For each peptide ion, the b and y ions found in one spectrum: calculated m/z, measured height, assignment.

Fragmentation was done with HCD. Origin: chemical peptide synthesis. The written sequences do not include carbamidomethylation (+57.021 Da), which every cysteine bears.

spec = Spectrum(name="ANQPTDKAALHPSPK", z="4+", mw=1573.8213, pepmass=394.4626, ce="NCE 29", data=[
    (147.113,33,"y1"),
    (186.087,29,"b2"),
    (214.629,29,"y4^2"),
    (244.166,98,"y2"),
    (283.158,14,"y5^2"),
    (331.198,28,"y3"),
    (339.700,8,"y6^2"),
    (375.219,9,"y7^2"),
    (388.884,5,"y11^3"),
    (410.737,19,"y8^2"),
    (421.235,44,"y12^3"),
    (428.250,100,"y4"),
    (474.785,13,"y9^2"),
    (532.298,12,"y10^2"),
    (565.309,28,"y5"),
    (582.822,21,"y11^2"),
    (622.823,12,"b12^2"),
    (631.349,37,"y12^2"),
    (678.393,10,"y6"),
    (749.430,18,"y7"),
    (820.468,18,"y8"),
    (1063.589,5,"y10")
])

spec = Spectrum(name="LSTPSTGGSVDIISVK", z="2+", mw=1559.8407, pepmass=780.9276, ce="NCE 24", data=[
    (147.113,2,"y1"),
    (201.123,2,"b2"),
    (302.171,1,"b3"),
    (333.213,5,"y3"),
    (446.297,3,"y4"),
    (559.381,2,"y5"),
    (630.346,100,"y13^2"),
    (674.408,2,"y6"),
    (680.870,34,"y14^2"),
    (773.477,2,"y7"),
    (860.509,2,"y8"),
    (917.530,5,"y9"),
    (974.552,14,"y10"),
    (1075.599,6,"y11"),
    (1162.631,6,"y12"),
    (1259.684,19,"y13"),
    (1360.732,1,"y14")
])

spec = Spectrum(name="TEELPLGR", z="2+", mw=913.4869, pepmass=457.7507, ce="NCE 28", data=[
    (175.119,2,"y1"),
    (221.642,10,"y4^2"),
    (231.098,60,"b2"),
    (232.140,4,"y2"),
    (278.184,2,"y5^2"),
    (345.224,2,"y3"),
    (360.140,41,"b3"),
    (442.277,100,"y4"),
    (473.224,5,"b4"),
    (555.361,35,"y5"),
    (684.404,99,"y6"),
    (813.446,6,"y7")
])